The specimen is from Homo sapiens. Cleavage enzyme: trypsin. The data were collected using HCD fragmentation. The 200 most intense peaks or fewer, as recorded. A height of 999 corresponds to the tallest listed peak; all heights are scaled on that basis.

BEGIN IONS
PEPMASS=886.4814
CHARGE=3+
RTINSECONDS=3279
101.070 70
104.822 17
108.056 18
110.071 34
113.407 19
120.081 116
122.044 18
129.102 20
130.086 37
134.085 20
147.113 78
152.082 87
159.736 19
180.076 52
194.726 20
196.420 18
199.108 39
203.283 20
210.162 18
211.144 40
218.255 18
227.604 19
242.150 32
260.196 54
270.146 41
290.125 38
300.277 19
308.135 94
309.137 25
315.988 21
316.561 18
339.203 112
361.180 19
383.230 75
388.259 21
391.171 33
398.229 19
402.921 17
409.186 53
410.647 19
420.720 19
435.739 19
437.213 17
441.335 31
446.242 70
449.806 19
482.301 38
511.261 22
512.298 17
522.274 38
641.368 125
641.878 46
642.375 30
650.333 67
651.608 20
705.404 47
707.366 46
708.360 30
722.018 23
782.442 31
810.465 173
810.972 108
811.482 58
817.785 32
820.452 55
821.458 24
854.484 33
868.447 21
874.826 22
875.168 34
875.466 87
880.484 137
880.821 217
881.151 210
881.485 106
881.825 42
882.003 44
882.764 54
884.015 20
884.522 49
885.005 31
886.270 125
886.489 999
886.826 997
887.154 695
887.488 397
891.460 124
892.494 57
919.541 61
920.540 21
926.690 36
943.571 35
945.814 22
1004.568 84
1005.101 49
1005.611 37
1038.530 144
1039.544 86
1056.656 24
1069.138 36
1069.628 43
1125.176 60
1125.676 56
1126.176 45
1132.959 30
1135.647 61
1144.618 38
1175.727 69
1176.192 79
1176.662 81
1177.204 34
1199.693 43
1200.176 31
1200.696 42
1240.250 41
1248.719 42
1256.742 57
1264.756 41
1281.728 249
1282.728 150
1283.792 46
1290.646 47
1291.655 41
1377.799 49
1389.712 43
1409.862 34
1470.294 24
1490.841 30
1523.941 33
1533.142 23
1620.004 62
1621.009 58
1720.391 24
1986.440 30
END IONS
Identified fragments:
101.070,Imm-Q
110.071,Imm-H
120.081,Imm-F
129.102,y1-H2O
130.086,y1-NH3
147.113,y1
152.082,a1
180.076,b1
211.144,internal PL
242.150,internal LQ
260.196,y2
290.125,b2-H2O
308.135,b2
309.137,b2 M+1
339.203,internal PLQ
388.259,y3
391.171,b3-H2O
409.186,b3
446.242,b8 2+
511.261,b9-NH3 2+
522.274,b4
641.368,y11 2+
650.333,b5
705.404,y12 2+
810.465,y14 2+
810.972,y14 2+ M+1
880.484,parent-H2O 3+
880.821,parent-H2O 3+ M+1
881.151,parent-H2O 3+ M+2
881.485,parent-H2O 3+ M+3
884.015,y15 2+
886.489,parent 3+
886.826,parent 3+ M+1
887.154,parent 3+ M+2
887.488,parent 3+ M+3
891.460,b8
1004.568,y18 2+
1038.530,b9
1281.728,y11
1282.728,y11 M+1
Sequences that fit:
1) [Acetyl]-HQTLQGLAFPLQPEAQRALQQLK - 0.99
Mods: acetylation on the N-terminus | Formula: C119H193N35O34 | Precursor mass error: -8.5 ppm | Explained intensity: 64% | Backbone bonds with an ion: 12 of 22 | Protein match: Twinfilin-2 (TWF2, Q6IBS0) | Position in protein: 172-194